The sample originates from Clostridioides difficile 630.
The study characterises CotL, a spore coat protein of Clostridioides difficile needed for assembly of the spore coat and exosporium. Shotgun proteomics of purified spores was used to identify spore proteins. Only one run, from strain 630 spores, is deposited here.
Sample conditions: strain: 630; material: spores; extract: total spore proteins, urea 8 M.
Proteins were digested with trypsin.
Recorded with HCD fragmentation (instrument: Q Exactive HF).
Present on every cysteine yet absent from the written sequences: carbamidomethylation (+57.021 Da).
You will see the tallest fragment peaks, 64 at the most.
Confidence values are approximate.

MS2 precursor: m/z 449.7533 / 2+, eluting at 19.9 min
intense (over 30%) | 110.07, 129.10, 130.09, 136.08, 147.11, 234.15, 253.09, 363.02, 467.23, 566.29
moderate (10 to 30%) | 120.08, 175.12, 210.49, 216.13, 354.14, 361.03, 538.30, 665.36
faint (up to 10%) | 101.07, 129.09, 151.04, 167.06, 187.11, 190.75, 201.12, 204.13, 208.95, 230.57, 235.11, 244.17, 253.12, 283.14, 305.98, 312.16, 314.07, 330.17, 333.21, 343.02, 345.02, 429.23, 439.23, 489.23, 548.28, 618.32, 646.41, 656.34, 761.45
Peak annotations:
- 147.11: y1
- 234.15: y2
- 333.21: y3
- 646.41: y6
- 761.45: y7
- 253.09: b2
- 354.14: b3
- 467.23: b4
- 566.29: b5
- 665.36: b6
- 129.10: y1-H2O
- 130.09: y1-NH3
- 216.13: y2-H2O
- 548.28: b5-H2O
- 439.23: a4
- 538.30: a5
- 187.11: int VS
- 312.16: int DTL-H2O
- 330.17: int DTL
- 429.23: int DTLV
- 110.07: immonium H
Likeliest peptide: HDTLVVSK
Confidence in the match: high
Modified residues: none
Explained intensity: 68%
Cleavages seen: 7 of 7
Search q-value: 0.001
Protein: Anaerobic nitric oxide reductase flavorubredoxin (FlRd) (FlavoRb) (norV, Q18B19)
Protein positions: 298-305
Taxon: Clostridioides difficile
Observed mass: 897.492 Da
Stretches of unproven order: none